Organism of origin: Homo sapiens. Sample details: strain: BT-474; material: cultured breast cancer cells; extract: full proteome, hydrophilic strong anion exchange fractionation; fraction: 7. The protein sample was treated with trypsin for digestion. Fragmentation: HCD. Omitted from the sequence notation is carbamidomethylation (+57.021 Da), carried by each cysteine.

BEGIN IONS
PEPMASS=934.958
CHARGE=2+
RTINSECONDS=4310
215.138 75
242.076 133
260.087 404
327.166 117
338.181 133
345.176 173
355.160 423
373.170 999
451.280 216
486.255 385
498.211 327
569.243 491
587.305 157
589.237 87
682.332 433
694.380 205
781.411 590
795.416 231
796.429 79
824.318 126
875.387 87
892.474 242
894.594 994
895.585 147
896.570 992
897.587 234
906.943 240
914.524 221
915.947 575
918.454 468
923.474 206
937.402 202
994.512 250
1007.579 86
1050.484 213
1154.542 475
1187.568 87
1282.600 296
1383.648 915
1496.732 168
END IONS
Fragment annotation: 215.138 (internal TL), 242.076 (b2-H2O), 260.087 (b2), 338.181 (y2), 345.176 (a3), 355.160 (b3-H2O), 373.170 (b3), 486.255 (b4), 498.211 (y3), 569.243 (y4), 587.305 (b5), 682.332 (y5), 795.416 (y6), 875.387 (b7), 923.474 (y7), 994.512 (y8), 1154.542 (y9), 1187.568 (b10), 1282.600 (y10), 1383.648 (y11), 1496.732 (y12)
Candidates, best first: {"(carb)-DTLITQCAQILACYR": "good, 90%"}
Modified residues: carbamylation on the N-terminus
Formula: C78H129N23O26S2
Matched intensity: 53%
Bonds covered: 12 of 14
Source protein: Protein transport protein Sec24C (SEC24C, P53992)
Position in protein: 869-883
Neutral mass: 1867.901 Da
Order taken from the database: D1-T2, Y14-R15